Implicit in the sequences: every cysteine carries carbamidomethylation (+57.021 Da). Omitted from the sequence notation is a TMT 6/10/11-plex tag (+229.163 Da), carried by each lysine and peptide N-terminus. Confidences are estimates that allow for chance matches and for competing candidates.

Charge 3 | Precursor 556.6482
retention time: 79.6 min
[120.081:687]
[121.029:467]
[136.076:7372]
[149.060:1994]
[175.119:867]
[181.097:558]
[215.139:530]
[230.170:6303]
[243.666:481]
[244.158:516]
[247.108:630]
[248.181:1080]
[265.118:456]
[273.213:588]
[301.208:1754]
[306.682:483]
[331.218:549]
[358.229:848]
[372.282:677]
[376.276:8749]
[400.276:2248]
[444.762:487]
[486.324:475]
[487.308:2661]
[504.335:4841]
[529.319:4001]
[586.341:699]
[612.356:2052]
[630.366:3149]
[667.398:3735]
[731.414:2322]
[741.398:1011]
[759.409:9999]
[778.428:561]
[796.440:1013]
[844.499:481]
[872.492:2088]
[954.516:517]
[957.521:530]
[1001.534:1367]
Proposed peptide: AVETELEYQK
Match probability: 99%
PTMs: only the fixed ones
Calculated mass: 1666.9183 Da
Taxon: Mus musculus
Neutral mass: 1666.923 Da
Marked peaks: imm Y (136.08), tag ion (230.17), y2-NH3^2 (244.16), a1 (273.21), b1 (301.21), a2 (372.28), y1 (376.28), b2 (400.28), y2-H2O (486.32), y2-NH3 (487.31), y2 (504.34), b3 (529.32), b4-H2O (612.36), b4 (630.37), y3 (667.40), a5 (731.41), b5-H2O (741.40), b5 (759.41), y4-H2O (778.43), y4 (796.44), a6 (844.50), b6 (872.49), b7 (1001.53)

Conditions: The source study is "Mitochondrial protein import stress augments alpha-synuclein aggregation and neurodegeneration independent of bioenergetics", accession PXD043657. Organism: Mus musculus. The proteins had been digested by trypsin. These spectra were measured on Orbitrap Fusion Lumos.